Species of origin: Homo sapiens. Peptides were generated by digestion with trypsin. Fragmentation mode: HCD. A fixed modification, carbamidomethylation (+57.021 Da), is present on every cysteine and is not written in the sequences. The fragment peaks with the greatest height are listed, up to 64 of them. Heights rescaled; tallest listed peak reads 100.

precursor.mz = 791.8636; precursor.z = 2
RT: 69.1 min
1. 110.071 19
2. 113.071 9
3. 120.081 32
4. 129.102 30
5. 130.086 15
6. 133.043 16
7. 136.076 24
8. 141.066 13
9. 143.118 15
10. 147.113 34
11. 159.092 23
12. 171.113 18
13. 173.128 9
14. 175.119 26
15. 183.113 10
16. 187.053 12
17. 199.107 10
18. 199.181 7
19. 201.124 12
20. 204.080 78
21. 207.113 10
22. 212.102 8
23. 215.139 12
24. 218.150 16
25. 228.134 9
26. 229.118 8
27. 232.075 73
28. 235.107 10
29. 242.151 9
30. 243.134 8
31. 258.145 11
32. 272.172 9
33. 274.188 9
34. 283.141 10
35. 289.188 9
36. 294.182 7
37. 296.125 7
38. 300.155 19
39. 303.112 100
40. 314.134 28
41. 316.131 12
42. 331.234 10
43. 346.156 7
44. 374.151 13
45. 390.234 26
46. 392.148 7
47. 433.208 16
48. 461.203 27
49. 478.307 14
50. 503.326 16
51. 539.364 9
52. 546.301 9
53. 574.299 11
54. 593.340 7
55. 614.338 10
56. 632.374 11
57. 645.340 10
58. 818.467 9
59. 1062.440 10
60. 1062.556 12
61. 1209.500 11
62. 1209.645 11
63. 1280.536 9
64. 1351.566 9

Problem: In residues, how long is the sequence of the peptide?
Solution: 14 residues in total.

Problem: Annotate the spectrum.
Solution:
120.081,imm. F
129.102,y1-H2O
130.086,y1-NH3
133.043,a1
147.113,y1
159.092,imm. W
201.124,y2-NH3
204.080,a2
215.139,internal LT
218.150,y2
232.075,b2
243.134,internal EL
289.188,y3
303.112,b3
316.131,internal EW
346.156,a4
374.151,b4
390.234,y4
392.148,internal FDE

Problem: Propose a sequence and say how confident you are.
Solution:
1) CAAAFDEWELTAAK (firm, 99%)

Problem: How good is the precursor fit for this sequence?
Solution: m/z (calc) = 791.8639; error = -0.4 ppm.

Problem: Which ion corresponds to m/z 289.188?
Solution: Identity of m/z 289.188: y3 - the last 3 residues (AAK), charge 1+.